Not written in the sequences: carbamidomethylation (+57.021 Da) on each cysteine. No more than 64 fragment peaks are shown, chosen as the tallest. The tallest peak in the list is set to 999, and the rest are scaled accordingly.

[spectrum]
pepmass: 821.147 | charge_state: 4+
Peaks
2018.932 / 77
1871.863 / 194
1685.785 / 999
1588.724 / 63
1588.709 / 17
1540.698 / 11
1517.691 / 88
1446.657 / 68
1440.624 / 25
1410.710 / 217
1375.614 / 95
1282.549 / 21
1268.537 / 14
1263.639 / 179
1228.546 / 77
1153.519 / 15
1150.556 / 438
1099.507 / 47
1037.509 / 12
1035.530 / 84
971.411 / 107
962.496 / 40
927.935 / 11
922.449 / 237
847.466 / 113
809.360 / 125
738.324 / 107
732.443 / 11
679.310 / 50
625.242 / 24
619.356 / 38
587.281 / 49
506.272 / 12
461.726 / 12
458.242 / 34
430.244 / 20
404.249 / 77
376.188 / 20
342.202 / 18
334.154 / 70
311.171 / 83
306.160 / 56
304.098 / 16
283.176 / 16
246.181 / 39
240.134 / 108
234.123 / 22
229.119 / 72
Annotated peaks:
246.181,y2 +VK
404.249,y4 +SA
679.310,y6 +CD
971.411,y8 +YE
1099.507,y9 +K
1228.546,y10 +E
1375.614,y11 +F
1446.657,y12 +A
1517.691,y13 +A
1588.724,y14 +A
1685.785,y15 +P
1871.863,y16 +W
2018.932,y17 +F
304.098,b3 +GMD
625.242,b6 +PSH
738.324,b7 +I
809.360,b8 +A
922.449,b9 +L
461.726,b9^2
1035.530,b10 +I
1150.556,b11 +D
1263.639,b12 +I
1410.710,b13 +F
229.119,int. ID
240.134,int. PAA
306.160,int. FW-CO
311.171,int. PAAA
334.154,int. FW
342.202,int. LID
376.188,int. DIF
458.242,int. PAAAF
506.272,int. PSHIA
587.281,int. PAAAFE
619.356,int. PSHIAL
Peptide: GMDPSHIALIDIFWPAAAFEKYECDSAVK
Estimated probability: 0.99
Modified residues: only the fixed ones
Calculated monoisotopic mass: 3280.5573 Da
Share of listed intensity explained: 92%
Species: Nitrososphaera viennensis
Measured neutral mass: 3280.559 Da
Residues the ladder does not order: G1-D3, P4-H6, Y22-E23, C24-D25, S26-A27, V28-K29

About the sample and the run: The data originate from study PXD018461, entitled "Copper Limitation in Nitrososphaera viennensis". Origin (species): Nitrososphaera viennensis EN76. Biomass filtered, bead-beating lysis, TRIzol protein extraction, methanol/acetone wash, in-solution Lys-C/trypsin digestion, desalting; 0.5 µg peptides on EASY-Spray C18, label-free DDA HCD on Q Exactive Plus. The sample: strain: EN76; material: cells; treatment: copper limitation (TETA chelator); time: 13 days; extract: TRIzol protein extract. Digestion: trypsin. Instrument of acquisition: Q Exactive Plus. Multiply charged fragments may be listed at their singly charged m/z, since the data were charge-deconvoluted.